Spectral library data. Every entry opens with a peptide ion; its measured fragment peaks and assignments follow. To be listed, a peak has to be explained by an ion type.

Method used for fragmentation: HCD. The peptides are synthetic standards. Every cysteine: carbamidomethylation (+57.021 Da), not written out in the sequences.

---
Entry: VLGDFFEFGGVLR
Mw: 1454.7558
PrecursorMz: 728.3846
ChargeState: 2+
m_z: [120.081, 175.119, 185.165, 213.160, 270.181, 286.140, 288.203, 295.144, 320.124, 385.208, 387.272, 424.185, 433.208, 444.292, 462.751, 467.192, 501.314, 504.281, 514.267, 532.277, 536.285, 613.303, 622.309, 648.382, 651.352, 661.334, 669.847, 678.851, 679.350, 719.380, 777.425, 780.391, 790.379, 808.387, 924.494, 955.455, 1069.501, 1071.562, 1168.567, 1186.588, 1225.598, 1243.610, 1356.696]
rel: [39, 75, 704, 488, 94, 56, 72, 21, 56, 212, 21, 16, 56, 74, 15, 29, 304, 121, 29, 130, 21, 20, 53, 428, 30, 18, 15, 206, 224, 102, 452, 14, 15, 61, 613, 33, 15, 289, 20, 126, 21, 999, 55]
annotation: ["Imm-F", "y1", "a2", "b2", "b3", "internal LGD", "y2", "internal FF", "internal GDF", "b4", "y3", "internal FFE", "internal LGDF", "y4", "y8++", "internal GDFF", "y5", "a5", "b5-H2O", "b5", "y9++", "y11-H2O++", "y11++", "y6", "a6", "b6-H2O", "y12-H2O++", "y12++", "b6", "precursor-H2O++", "y7", "a7", "b7-H2O", "b7", "y8", "b8", "b10", "y9", "b11", "y10", "y11-H2O", "y11", "y12"]
Probability correct: 0.99

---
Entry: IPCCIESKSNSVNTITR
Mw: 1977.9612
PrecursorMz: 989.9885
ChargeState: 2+
m_z: [175.119, 183.150, 276.167, 389.248, 418.121, 490.299, 531.205, 604.344, 616.295, 644.291, 660.249, 773.336, 790.445, 804.907, 842.349, 860.367, 884.922, 904.482, 924.944, 933.447, 980.980, 981.478, 1119.619, 1189.609, 1206.645, 1335.694, 1448.795]
rel: [62, 67, 70, 48, 61, 46, 120, 92, 75, 105, 72, 138, 74, 86, 41, 45, 328, 61, 90, 999, 322, 623, 98, 54, 274, 233, 69]
annotation: ["y1", "a2", "y2", "y3", "internal PCC", "y4", "b4", "y5", "a5", "b5", "internal PCCIE", "b6", "y7", "y14++", "b7-H2O", "b7", "y15++", "y8", "y16-NH3++", "y16++", "precursor-H2O++", "precursor-NH3++", "y10", "y11-NH3", "y11", "y12", "y13"]
Probability correct: 0.99

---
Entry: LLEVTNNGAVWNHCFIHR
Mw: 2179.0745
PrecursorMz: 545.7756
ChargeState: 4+
m_z: [110.072, 120.081, 143.118, 159.091, 171.113, 173.129, 175.119, 183.113, 199.180, 201.123, 215.139, 216.097, 227.176, 229.118, 243.134, 312.184, 356.219, 425.258, 435.213, 483.725, 492.234, 572.328, 576.760, 585.274, 634.810, 635.312, 670.336, 698.841, 699.340, 715.342, 732.360, 796.368, 863.420, 869.419, 983.460, 1169.554]
rel: [409, 609, 139, 348, 108, 202, 692, 307, 999, 694, 281, 128, 588, 186, 291, 239, 339, 164, 338, 104, 299, 348, 322, 462, 330, 353, 154, 129, 162, 103, 637, 121, 147, 491, 444, 239]
annotation: ["Imm-H", "Imm-F", "internal AV-CO", "Imm-W", "internal AV", "internal VT-CO", "y1", "internal VT-H2O", "a2", "internal VT", "internal LE-CO", "internal TN", "b2", "internal EV", "internal LE", "y2", "b3", "y3", "y6++", "y7-NH3++", "y7++", "y4", "y8-NH3++", "y8++", "y9++", "y9++ isotope", "y10++", "y11++", "y11++ isotope", "y5-NH3", "y5", "b14-NH3++", "y14++", "y6", "y7", "y8"]
Probability correct: 0.99

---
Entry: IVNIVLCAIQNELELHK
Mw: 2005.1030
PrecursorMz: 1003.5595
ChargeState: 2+
m_z: [147.112, 185.165, 200.139, 213.160, 228.134, 266.159, 284.171, 327.202, 397.257, 412.292, 426.269, 440.286, 511.361, 522.331, 526.296, 539.355, 635.415, 639.384, 652.439, 734.383, 768.432, 783.918, 784.424, 795.446, 812.468, 840.462, 882.470, 883.501, 897.480, 947.020, 947.521, 992.518, 993.497, 995.051, 995.544, 996.591, 1010.527, 1123.611, 1194.647, 1337.649, 1354.678, 1450.738, 1467.762, 1566.832]
rel: [48, 96, 97, 133, 124, 47, 207, 999, 190, 360, 223, 867, 112, 132, 205, 596, 95, 112, 239, 67, 92, 93, 135, 55, 112, 84, 281, 322, 296, 38, 78, 50, 156, 177, 263, 147, 410, 335, 365, 96, 804, 63, 892, 408]
annotation: ["y1", "a2", "internal NI-CO", "b2", "internal NI", "y2-H2O", "y2", "b3", "y3", "a4", "internal VNIV", "b4", "a5", "b5-NH3", "y4", "b5", "b6-NH3", "y5", "b6", "y12++", "y6", "y13++", "y13++ isotope", "b7-NH3", "b7", "y14++", "y7", "b8", "y15++", "y16++", "y16++ isotope", "y8-H2O", "y8-NH3", "precursor-NH3++", "precursor-NH3++ isotope", "b9", "y8", "y9", "y10", "y11-NH3", "y11", "y12-NH3", "y12", "y13"]
Probability correct: 0.99